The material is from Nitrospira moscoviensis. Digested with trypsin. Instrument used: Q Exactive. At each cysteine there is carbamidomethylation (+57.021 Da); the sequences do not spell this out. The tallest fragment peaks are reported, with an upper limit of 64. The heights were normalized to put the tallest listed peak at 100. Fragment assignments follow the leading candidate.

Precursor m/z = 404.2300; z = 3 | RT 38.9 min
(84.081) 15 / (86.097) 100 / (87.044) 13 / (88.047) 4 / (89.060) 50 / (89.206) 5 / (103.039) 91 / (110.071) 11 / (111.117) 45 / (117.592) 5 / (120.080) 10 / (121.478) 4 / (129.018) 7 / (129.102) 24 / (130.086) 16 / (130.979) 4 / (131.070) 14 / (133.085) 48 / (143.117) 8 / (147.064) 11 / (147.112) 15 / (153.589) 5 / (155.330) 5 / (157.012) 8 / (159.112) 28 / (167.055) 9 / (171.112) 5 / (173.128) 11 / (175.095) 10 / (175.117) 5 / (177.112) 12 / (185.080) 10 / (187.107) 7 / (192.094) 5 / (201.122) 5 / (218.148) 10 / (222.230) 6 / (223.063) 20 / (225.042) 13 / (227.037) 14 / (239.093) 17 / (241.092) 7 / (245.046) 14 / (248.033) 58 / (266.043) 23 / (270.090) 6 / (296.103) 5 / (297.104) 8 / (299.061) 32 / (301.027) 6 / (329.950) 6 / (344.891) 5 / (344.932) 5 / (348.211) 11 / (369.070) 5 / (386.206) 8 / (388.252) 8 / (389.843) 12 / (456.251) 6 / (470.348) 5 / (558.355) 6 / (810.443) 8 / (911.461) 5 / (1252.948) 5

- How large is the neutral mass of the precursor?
  A neutral mass of 1209.668 Da follows from (m/z − 1.00728) × 3.

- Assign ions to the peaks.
  147.112 -> y1 +K, 218.148 -> y2 +A, 388.252 -> y4 +GI, 558.355 -> y6 +GI, 348.211 -> y7++ +H, 810.443 -> y8 +D, 456.251 -> y9++ +T, 201.122 -> b2 +LS, 129.102 -> y1-H2O, 130.086 -> y1-NH3, 173.128 -> a2, 84.081 -> immonium K-NH3, 86.097 -> immonium L/I, 110.071 -> immonium H

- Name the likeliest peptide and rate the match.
  1. LSVTDHGIGIAK, probability 99%

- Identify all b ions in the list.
  b2.